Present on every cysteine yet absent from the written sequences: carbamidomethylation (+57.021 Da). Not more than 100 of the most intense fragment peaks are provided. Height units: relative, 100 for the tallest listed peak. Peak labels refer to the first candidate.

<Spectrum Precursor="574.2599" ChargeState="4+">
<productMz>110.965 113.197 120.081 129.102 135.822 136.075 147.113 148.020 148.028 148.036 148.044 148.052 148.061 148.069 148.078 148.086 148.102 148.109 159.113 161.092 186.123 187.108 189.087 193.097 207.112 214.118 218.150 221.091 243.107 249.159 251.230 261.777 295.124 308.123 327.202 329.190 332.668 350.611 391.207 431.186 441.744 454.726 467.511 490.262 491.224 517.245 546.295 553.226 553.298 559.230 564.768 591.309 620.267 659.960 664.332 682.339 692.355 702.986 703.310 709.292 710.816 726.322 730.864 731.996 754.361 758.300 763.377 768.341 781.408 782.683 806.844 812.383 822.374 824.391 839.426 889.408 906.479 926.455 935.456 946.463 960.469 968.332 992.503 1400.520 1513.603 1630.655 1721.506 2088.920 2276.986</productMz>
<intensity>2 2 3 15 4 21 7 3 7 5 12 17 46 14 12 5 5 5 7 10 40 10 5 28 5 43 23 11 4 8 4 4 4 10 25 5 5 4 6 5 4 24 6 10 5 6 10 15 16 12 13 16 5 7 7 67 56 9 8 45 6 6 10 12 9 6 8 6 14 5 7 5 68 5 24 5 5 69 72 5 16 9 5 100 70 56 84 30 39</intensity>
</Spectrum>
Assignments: 129.102 y1-H2O+ | 136.075 imm. Y | 147.113 y1+ | 161.092 a2+ | 189.087 b2+ | 332.668 y5-H2O++ | 391.207 y6++ | 431.186 b4+ | 553.298 y4+ | 659.960 y16+++ | 664.332 y5-H2O+ | 682.339 y5+ | 710.816 y11++ | 781.408 y6+ | 824.391 y13++ | 1400.520 b12+ | 1513.603 b13+ | 2088.920 y17-NH3+
Call: TSQNSELNNM[Oxidation]QDLVEDYKK, carrying a sodium ion in place of a proton (+21.982 Da) at an undetermined site (0.90)
Species: Homo sapiens

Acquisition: Species of origin: Mus musculus. Short-term expanded CD4+ T cells were lysed in n-dodecyl-β-maltoside buffer. Affinity purification was on Strep-Tactin beads with D-biotin elution, then tryptic digestion. Analysis was on an Orbitrap Fusion Lumos using DDA HCD for the spectral library and SWATH-MS for quantification. Conditions of this sample: material: CD4+ effector T cells; extract: Strep-Tactin affinity purification of PD-1 complexes. Digestion protease: trypsin. Instrument: Orbitrap Fusion Lumos. Charge deconvolution was applied to those fragments whose charge was readable.